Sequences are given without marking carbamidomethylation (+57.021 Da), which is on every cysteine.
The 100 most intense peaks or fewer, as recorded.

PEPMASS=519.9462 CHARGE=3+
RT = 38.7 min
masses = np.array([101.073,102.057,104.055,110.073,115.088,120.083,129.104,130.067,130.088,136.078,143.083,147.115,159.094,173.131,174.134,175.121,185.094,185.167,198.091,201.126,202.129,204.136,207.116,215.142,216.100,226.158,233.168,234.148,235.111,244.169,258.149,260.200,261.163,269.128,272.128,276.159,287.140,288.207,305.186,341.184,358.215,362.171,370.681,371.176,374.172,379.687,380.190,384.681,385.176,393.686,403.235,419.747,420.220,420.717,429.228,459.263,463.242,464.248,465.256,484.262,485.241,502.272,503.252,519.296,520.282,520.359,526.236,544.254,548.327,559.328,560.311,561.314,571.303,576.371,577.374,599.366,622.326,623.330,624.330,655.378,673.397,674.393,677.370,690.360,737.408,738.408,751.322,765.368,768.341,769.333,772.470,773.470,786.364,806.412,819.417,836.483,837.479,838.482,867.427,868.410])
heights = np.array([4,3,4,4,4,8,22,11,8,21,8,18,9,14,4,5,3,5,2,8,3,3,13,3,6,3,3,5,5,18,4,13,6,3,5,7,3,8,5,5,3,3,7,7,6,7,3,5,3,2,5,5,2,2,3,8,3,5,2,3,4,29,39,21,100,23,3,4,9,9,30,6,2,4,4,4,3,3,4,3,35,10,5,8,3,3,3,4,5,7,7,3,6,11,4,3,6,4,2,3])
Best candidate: QNKGDGWVLTTNPK, probability 99%
Chemical formula: C68H108N20O22; Bond coverage: 7 of 13; Measured neutral mass: 1556.817 Da; Order not fixed by the main ion series: Q1-W7
Assigned peaks: 101.073 a1+; 129.104 y1-H2O+; 130.088 y1-NH3+; 147.115 y1+; 159.094 immonium W; 226.158 y2-H2O+; 244.169 y2+; 341.184 y3-NH3+; 358.215 y3+; 384.681 b7-H2O++; 385.176 b7-NH3++; 393.686 b7++; 459.263 y4+; 526.236 b5-NH3+; 560.311 y5+; 561.314 y5+ isotope; 673.397 y6+; 769.333 b7-NH3+; 772.470 y7+; 773.470 y7+ isotope; 786.364 b7+; 867.427 b8-H2O+; 868.410 b8-NH3+

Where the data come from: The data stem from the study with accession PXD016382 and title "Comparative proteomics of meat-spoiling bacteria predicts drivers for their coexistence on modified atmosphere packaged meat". Conditions of this sample: material: bacterial cells; medium: meat simulation medium; time: exponential growth phase. Digested with trypsin. Note that the data were acquired on Q Exactive HF-X with HCD fragmentation.